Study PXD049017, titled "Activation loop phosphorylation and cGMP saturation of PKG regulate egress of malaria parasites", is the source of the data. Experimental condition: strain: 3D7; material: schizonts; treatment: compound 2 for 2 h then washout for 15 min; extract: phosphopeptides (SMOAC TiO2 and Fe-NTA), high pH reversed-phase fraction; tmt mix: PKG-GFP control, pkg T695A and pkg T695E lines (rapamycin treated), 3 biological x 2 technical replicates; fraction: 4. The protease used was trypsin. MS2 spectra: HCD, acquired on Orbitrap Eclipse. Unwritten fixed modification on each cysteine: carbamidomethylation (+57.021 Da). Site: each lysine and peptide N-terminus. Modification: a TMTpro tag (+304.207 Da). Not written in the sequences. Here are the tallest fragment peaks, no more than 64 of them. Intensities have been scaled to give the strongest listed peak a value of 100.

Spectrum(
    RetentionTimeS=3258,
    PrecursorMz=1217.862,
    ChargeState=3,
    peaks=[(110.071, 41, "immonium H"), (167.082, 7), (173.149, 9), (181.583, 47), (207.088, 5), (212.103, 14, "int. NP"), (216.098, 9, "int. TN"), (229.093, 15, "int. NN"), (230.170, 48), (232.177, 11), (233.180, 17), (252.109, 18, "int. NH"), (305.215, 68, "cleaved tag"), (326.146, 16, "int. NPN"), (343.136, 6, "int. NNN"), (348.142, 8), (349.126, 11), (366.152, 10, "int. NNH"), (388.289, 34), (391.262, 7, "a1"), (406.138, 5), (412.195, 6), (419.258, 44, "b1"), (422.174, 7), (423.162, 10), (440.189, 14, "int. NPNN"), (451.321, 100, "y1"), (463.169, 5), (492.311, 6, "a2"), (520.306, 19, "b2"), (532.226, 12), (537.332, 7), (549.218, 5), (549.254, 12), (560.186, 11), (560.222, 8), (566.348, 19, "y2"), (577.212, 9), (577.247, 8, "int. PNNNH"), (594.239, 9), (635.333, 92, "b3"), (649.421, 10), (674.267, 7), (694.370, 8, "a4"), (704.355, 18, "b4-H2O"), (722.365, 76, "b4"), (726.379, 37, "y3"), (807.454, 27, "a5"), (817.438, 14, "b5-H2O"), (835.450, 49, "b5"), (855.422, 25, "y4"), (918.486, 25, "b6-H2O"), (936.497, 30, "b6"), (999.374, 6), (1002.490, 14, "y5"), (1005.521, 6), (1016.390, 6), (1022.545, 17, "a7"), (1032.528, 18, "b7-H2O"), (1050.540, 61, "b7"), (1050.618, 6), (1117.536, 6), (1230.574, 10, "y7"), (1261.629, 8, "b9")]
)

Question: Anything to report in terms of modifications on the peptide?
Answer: Affirmative: phosphorylation on S17.

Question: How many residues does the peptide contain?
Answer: The peptide is 26 residues long.

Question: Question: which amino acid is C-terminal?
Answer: That is lysine (K).

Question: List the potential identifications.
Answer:
1. NTDSITNPNNNHNNNNS[Phospho]GDNNFECDK 0.99